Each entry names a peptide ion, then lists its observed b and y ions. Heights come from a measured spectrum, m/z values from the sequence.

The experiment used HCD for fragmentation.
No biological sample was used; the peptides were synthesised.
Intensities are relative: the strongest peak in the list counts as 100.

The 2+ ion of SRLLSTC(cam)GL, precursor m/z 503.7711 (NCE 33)
{132.102, 100}[y1] {189.123, 49}[y2] {244.140, 8}[b2] {279.174, 9}[b5++]
{349.154, 23}[y3] {357.224, 4}[b3] {470.309, 41}[b4] {557.341, 27}[b5]
{658.388, 33}[b6] {818.419, 40}[b7] {875.440, 52}[b8]

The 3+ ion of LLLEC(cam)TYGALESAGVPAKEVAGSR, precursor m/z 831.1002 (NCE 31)
{175.119, 10}[y1] {227.175, 70}[b2] {262.151, 2}[y2] {319.172, 6}[y3]
{340.259, 10}[b3] {373.711, 2}[y7++] {390.210, 8}[y4] {457.756, 18}[y9++]
{469.302, 4}[b4] {489.278, 9}[y5] {535.801, 3}[y11++] {571.320, 3}[y12++]
{614.836, 6}[y13++] {618.321, 10}[y6] {629.333, 2}[b5] {679.357, 9}[y14++]
{730.380, 3}[b6] {735.899, 9}[y15++] {746.416, 7}[y7] {771.418, 8}[y16++]
{799.928, 23}[y17++] {817.453, 6}[y8] {881.460, 19}[y18++] {893.444, 1}[b7]
{914.505, 100}[y9] {931.984, 11}[y19++] {1011.999, 14}[y20++] {1021.502, 4}[b9]
{1051.546, 2}[b20++] {1070.595, 28}[y11] {1076.521, 11}[y21++] {1115.575, 2}[b22++]
{1133.063, 9}[y22++] {1134.586, 4}[b10] {1141.632, 14}[y12] {1189.605, 2}[y23++]
{1228.664, 25}[y13] {1357.707, 17}[y14] {1470.791, 7}[y15] {1541.828, 2}[y16]
{1598.850, 5}[y17]

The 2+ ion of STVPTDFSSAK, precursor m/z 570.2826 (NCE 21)
{147.113, 1}[y1] {189.087, 10}[b2] {218.150, 1}[y2] {270.145, 55}[y5++]
{288.155, 9}[b3] {305.182, 1}[y3] {385.208, 1}[b4] {392.214, 1}[y4]
{426.709, 60}[y8++] {476.243, 27}[y9++] {486.256, 1}[b5] {526.767, 1}[y10++]
{539.282, 1}[y5] {601.283, 1}[b6] {654.309, 1}[y6] {755.357, 2}[y7]
{835.383, 1}[b8] {852.410, 100}[y8] {951.478, 7}[y9]

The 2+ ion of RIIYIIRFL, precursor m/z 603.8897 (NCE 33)
{132.102, 23}[y1] {279.170, 21}[y2] {464.808, 100}[b7++] {538.342, 21}[b8++]
{546.340, 27}[b4] {659.424, 62}[b5] {661.440, 15}[y5] {772.508, 26}[b6]
{824.503, 36}[y6] {937.587, 58}[y7] {1050.671, 51}[y8]